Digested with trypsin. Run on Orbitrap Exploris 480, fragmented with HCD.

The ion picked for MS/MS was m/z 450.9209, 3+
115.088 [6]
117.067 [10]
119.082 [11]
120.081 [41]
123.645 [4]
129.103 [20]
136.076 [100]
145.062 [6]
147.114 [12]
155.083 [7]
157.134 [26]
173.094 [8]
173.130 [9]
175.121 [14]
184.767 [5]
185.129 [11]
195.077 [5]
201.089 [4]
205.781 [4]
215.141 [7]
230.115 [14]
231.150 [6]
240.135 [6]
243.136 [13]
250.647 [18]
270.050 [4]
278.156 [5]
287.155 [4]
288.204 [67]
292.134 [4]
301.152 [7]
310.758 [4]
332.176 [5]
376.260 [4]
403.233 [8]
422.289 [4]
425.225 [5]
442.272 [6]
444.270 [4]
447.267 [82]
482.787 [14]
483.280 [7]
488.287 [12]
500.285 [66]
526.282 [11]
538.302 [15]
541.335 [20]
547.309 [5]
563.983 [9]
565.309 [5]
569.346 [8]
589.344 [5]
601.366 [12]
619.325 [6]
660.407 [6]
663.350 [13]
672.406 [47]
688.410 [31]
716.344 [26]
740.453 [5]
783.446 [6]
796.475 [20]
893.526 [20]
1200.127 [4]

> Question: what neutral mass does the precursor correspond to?
That works out to 1349.741 Da: (m/z − 1.00728) × 3.

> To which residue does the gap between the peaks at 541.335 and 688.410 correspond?
They sit 147.075 apart, and that matches phenylalanine (F) (residue mass 147.068).

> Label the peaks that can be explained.
immonium F = 120.081 | immonium Y = 136.076 | int(AL-CO) = 157.134 | y1 = 175.121 | int(AL) = 185.129 | int(LE-CO) = 215.141 | int(LE) = 243.136 | y4++ = 250.647 | y2 = 288.204 | y5++ = 332.176 | y3 = 403.233 | b4 = 442.272 | y4 = 500.285 | b5 = 541.335 | y5 = 663.350 | b6 = 688.410

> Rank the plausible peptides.
KALEVFYPDIR
Confidence: 0.99